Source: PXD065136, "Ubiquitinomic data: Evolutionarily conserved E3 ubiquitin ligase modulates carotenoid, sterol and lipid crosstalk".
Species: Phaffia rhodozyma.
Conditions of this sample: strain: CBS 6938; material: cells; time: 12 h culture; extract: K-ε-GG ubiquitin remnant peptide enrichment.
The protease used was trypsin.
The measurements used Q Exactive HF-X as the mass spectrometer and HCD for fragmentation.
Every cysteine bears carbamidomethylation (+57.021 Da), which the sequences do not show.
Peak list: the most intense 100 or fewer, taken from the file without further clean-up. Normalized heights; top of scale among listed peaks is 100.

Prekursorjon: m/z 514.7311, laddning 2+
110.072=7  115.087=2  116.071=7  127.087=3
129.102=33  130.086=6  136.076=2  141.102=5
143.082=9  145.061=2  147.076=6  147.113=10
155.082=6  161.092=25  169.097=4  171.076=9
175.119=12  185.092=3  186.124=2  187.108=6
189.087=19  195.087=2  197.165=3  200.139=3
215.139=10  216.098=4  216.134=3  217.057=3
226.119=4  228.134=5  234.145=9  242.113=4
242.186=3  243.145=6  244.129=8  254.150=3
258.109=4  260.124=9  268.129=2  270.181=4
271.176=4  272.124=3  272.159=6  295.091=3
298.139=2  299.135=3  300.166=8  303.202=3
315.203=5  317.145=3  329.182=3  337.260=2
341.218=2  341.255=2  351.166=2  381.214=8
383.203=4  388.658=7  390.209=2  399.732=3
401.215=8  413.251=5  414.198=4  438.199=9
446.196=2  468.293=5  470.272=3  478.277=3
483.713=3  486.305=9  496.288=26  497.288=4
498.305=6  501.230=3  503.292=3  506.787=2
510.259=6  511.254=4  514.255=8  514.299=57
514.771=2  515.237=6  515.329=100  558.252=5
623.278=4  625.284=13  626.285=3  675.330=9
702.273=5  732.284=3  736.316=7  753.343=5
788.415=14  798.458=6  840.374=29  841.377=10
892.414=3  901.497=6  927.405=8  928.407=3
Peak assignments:
mz,ion
147.11,y1
234.15,y2
381.21,y3
510.26,y4
625.28,y5
753.34,y6
840.37,y7
927.41,y8
189.09,b2
129.10,y1-H2O
130.09,y1-NH3
216.13,y2-H2O
736.32,y6-NH3
171.08,b2-H2O
258.11,b3-H2O
161.09,a2
626.29,y5+i
841.38,y7+i
928.41,y8+i
Peptide call: TSSQDEFSK
Match probability: 99%
Modified residues: none
Monoisotopic mass: 1027.4458 Da
Precursor error: +1.8 ppm
Bonds covered: 8 of 8
From protein: Protein get1 (GET1, A0A0F7SWB1)
Organism: Phaffia rhodozyma
Observed mass: 1027.448 Da
Order not shown by the fragments: none
Probably co-isolated: KLISGESPAK (2+), giving b2 242.19, y3 315.20, y7 675.33, y8 788.42, y9 901.50